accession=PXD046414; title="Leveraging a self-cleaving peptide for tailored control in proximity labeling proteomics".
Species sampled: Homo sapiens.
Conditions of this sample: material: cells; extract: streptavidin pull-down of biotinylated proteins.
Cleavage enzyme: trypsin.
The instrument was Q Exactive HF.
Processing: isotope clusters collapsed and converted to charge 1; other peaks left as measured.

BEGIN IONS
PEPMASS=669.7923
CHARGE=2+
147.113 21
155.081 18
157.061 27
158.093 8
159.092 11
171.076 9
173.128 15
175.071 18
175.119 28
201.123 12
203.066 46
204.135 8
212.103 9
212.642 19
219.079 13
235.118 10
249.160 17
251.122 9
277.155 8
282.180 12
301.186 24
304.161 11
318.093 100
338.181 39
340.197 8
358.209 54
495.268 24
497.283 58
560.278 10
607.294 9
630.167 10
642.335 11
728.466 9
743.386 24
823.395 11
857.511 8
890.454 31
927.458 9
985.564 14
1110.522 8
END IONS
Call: SDDMFTFHGPGK
Estimated probability: 99%
Close rivals: -
Error: -0.7 ppm
Share of listed intensity explained: 50%
Cleavages seen: 10 of 11
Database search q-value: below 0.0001
Protein match: E3 SUMO-protein ligase RanBP2 (RANBP2, P49792)
Protein positions: 1128-1139
Taxon: Homo sapiens
Measured neutral mass: 1337.570 Da
Fragment ions: [(318.09, "b3"), (358.21, "y4"), (203.07, "b2"), (890.45, "y8"), (495.27, "y5"), (301.19, "y3"), (743.39, "y7"), (147.11, "y1"), (175.07, "a2"), (155.08, "int. GP"), (642.34, "y6"), (212.10, "int. GPG"), (204.14, "y2"), (340.20, "y4-H2O")]